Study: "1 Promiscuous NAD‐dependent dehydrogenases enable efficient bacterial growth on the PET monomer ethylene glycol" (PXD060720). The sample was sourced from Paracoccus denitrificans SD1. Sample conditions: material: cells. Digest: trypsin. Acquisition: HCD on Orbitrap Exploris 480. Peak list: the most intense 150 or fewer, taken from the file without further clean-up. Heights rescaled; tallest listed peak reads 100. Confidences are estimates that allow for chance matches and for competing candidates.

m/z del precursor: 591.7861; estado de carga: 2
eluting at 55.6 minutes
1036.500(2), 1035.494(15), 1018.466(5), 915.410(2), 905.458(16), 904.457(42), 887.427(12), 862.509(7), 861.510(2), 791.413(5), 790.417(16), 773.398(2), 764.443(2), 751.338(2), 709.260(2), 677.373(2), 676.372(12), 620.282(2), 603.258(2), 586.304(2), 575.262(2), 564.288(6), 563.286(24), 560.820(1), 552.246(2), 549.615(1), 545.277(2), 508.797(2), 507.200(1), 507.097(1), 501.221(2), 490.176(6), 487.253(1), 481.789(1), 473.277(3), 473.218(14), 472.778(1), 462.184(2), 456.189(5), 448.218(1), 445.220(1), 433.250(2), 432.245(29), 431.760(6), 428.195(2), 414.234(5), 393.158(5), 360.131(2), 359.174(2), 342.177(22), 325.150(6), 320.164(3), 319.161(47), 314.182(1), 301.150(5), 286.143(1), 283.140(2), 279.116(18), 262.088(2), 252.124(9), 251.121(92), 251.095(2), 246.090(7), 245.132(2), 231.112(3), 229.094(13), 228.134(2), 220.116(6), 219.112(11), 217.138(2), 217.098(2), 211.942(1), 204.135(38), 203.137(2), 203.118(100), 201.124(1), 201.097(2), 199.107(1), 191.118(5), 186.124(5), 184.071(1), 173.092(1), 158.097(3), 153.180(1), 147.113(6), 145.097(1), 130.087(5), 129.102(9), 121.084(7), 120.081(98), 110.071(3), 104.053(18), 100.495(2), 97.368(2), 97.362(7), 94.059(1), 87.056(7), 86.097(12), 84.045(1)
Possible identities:
* FMNNLMIDGK 99%
Modifications: none
Formula: C51H83N13O15S2
Explained intensity: 74%
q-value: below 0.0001
Precursor neutral mass: 1181.558 Da
Residues whose order the peaks leave open: none
Fragment annotation: 86.097 immonium L/I; 87.056 immonium N; 104.053 immonium M; 120.081 immonium F; 121.084 immonium F iso1; 129.102 y1-H2O; 130.087 y1-NH3; 147.113 y1; 186.124 y2-H2O; 201.097 int. NN-CO; 204.135 y2; 217.138 int. LM-CO; 228.134 int. NL; 229.094 int. NN; 245.132 int. LM; 246.090 int. MN; 251.121 a2; 252.124 a2 iso1; 279.116 b2; 301.150 y3-H2O; 319.161 y3; 320.164 y3 iso1; 342.177 int. NNL; 359.174 int. NLM; 360.131 int. MNN; 393.158 b3; 414.234 y4-H2O; 432.245 y4; 433.250 y4 iso1; 473.218 int. MNNL; 490.176 b4-NH3; 507.200 b4; 545.277 y5-H2O; 563.286 y5; 564.288 y5 iso1; 603.258 b5-NH3; 620.282 b5; 676.372 y6; 677.373 y6 iso1; 790.417 y7; 791.413 y7 iso1; 887.427 y8-NH3; 904.457 y8; 905.458 y8 iso1; 1035.494 y9; 1036.500 y9 iso1